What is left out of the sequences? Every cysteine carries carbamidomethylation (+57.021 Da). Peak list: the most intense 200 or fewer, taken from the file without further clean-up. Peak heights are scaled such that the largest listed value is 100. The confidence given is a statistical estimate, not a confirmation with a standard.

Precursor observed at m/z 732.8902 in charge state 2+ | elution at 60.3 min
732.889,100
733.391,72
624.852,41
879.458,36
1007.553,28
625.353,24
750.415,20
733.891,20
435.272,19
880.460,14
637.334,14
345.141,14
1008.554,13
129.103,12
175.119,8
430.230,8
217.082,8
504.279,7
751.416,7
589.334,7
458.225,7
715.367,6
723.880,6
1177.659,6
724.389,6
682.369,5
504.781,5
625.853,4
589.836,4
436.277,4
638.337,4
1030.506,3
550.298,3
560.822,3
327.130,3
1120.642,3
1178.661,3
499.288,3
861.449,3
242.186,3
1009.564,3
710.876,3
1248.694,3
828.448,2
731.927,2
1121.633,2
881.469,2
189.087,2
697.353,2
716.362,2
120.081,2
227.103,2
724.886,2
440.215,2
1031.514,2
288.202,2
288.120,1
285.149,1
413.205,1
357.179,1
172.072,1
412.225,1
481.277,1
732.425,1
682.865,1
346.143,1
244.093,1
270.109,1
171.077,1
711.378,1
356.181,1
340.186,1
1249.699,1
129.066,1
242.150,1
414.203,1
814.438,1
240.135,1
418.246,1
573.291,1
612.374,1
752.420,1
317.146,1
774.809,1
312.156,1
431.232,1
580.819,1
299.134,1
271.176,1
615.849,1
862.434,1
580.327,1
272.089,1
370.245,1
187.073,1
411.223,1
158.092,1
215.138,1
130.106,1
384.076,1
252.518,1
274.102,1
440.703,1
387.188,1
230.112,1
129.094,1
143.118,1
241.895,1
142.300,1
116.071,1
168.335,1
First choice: TDAGLKELSDFLR
Chance of being right: 0.99
Mods: none; Chemical formula: C64H105N17O22; Calculated monoisotopic mass: 1463.7620 Da; From protein: eIF5-mimic protein 1 (BZW2, Q9Y6E2); Neutral mass: 1463.766 Da; Stretches of unproven order: none
Annotated peaks: 120.08 [F immonium], 129.07 [AG internal], 158.09 [y(1)-NH3], 175.12 [y(1)], 187.07 [DA internal], 189.09 [a(2)], 217.08 [b(2)], 242.15 [AGL internal], 242.19 [LK internal], 244.09 [DAG internal], 270.11 [b(3)-H2O], 271.18 [y(2)-NH3], 285.15 [b(6)-NH3^2+], 288.12 [b(3)], 288.20 [y(2)], 317.15 [a(4)], 327.13 [b(4)-H2O], 345.14 [b(4)], 346.14 [b(4) M+1], 357.18 [DAGL internal], 370.25 [AGLK internal], 418.25 [y(3)-NH3], 430.23 [a(5)], 431.23 [a(5) M+1], 435.27 [y(3)], 436.28 [y(3) M+1], 440.22 [b(5)-H2O], 458.23 [b(5)], 504.28 [y(8)^2+], 504.78 [y(8)^2+ M+1], 550.30 [y(4)], 560.82 [y(9)^2+], 580.33 [y(10)-H2O^2+], 580.82 [y(10)-NH3^2+], 589.33 [y(10)^2+], 589.84 [y(10)^2+ M+1], 615.85 [y(11)-H2O^2+], 624.85 [y(11)^2+], 625.35 [y(11)^2+ M+1], 625.85 [y(11)^2+ M+2], 637.33 [y(5)], 638.34 [y(5) M+1], 682.37 [y(12)^2+], 682.87 [y(12)^2+ M+1], 697.35 [b(7)-H2O], 715.37 [b(7)], 723.88 [precursor-H2O^2+], 732.89 [precursor^2+], 733.39 [precursor^2+ M+1], 733.89 [precursor^2+ M+2], 750.42 [y(6)], 751.42 [y(6) M+1], 752.42 [y(6) M+2], 828.45 [b(8)], 861.45 [y(7)-H2O], 862.43 [y(7)-NH3], 879.46 [y(7)], 880.46 [y(7) M+1], 881.47 [y(7) M+2], 1007.55 [y(8)], 1008.55 [y(8) M+1], 1009.56 [y(8) M+2], 1030.51 [b(10)], 1031.51 [b(10) M+1], 1120.64 [y(9)], 1177.66 [y(10)], 1178.66 [y(10) M+1], 1248.69 [y(11)], 1249.70 [y(11) M+1]

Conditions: In terms of species, the sample is from Homo sapiens. Fragmentation: HCD.